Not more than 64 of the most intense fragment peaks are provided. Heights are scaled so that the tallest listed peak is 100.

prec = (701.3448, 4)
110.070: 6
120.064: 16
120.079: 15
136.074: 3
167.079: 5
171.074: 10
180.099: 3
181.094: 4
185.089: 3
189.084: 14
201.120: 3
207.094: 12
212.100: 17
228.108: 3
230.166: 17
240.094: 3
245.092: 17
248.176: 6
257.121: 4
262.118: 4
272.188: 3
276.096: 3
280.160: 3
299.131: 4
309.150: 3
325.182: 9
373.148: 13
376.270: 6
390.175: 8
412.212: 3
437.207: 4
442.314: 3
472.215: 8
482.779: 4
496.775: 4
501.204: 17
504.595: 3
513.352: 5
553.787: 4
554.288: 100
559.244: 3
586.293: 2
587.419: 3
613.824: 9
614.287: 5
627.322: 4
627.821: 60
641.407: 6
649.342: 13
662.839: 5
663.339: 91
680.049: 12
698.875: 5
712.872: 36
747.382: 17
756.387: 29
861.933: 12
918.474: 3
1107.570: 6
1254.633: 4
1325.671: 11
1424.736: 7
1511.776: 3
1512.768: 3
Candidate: [TMT6plex]-K[TMT6plex]STGC[Carbamidomethyl]DFAVSPNLM[Oxidation]PM[Oxidation]QQIST [near certain]
Modified residues: a TMT 6/10/11-plex tag on the N-terminus, a TMT 6/10/11-plex tag on K1, carbamidomethylation on C5, oxidation on M14 and oxidation on M16; Elemental formula: C113[13C]8H198N28[15N]2O39S3; Calculated mass: 2801.3804 Da; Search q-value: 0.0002; Organism: Mus musculus; Neutral mass: 2801.350 Da; Residues the ladder does not order: S2-C5, P11-N12, M14-I19
Explained peaks:
110.070: 6 (unknown)
120.064: 16 (y1)
120.079: 15 (imm. F)
136.074: 3 (unknown)
167.079: 5 (internal SP-H2O)
171.074: 10 (unknown)
180.099: 3 (unknown)
181.094: 4 (unknown)
185.089: 3 (internal SP)
189.084: 14 (y2-H2O)
201.120: 3 (internal IS)
207.094: 12 (y2)
212.100: 17 (internal PN)
228.108: 3 (unknown)
230.166: 17 (tag ion)
240.094: 3 (unknown)
245.092: 17 (internal M[Oxidation]P)
248.176: 6 (unknown)
257.121: 4 (internal QQ)
262.118: 4 (unknown)
272.188: 3 (unknown)
276.096: 3 (internal M[Oxidation]Q)
280.160: 3 (unknown)
299.131: 4 (internal SPN)
309.150: 3 (unknown)
325.182: 9 (internal PNL)
373.148: 13 (internal PM[Oxidation]Q)
376.270: 6 (unknown)
390.175: 8 (unknown)
412.212: 3 (internal SPNL)
437.207: 4 (unknown)
442.314: 3 (unknown)
472.215: 8 (internal PNLM[Oxidation])
482.779: 4 (unknown)
496.775: 4 (b5^2+)
501.204: 17 (internal PM[Oxidation]QQ)
504.595: 3 (unknown)
513.352: 5 (unknown)
553.787: 4 (unknown)
554.288: 100 (b6^2+)
559.244: 3 (unknown)
586.293: 2 (unknown)
587.419: 3 (b1)
613.824: 9 (unknown)
614.287: 5 (internal PM[Oxidation]QQI)
627.322: 4 (unknown)
627.821: 60 (b7^2+)
641.407: 6 (unknown)
649.342: 13 (unknown)
662.839: 5 (unknown)
663.339: 91 (b8^2+)
680.049: 12 (unknown)
698.875: 5 (unknown)
712.872: 36 (b9^2+)
747.382: 17 (b10-H2O^2+)
756.387: 29 (b10^2+)
861.933: 12 (b12^2+)
918.474: 3 (b13^2+)
1107.570: 6 (b6)
1254.633: 4 (b7)
1325.671: 11 (b8)
1424.736: 7 (b9)
1511.776: 3 (b10)
1512.768: 3 (b10 13C)

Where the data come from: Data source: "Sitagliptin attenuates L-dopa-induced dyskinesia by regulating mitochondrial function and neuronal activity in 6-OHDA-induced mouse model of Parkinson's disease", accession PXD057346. Sample from Mus musculus. The sample: run type: fraction series; material: striatum; mixed conditions: vehicle + L-dopa and sitagliptin + L-dopa; fraction: fraction 05. Protease for the digest: trypsin. The spectra come from Orbitrap Exploris 240, and fragmentation was by HCD.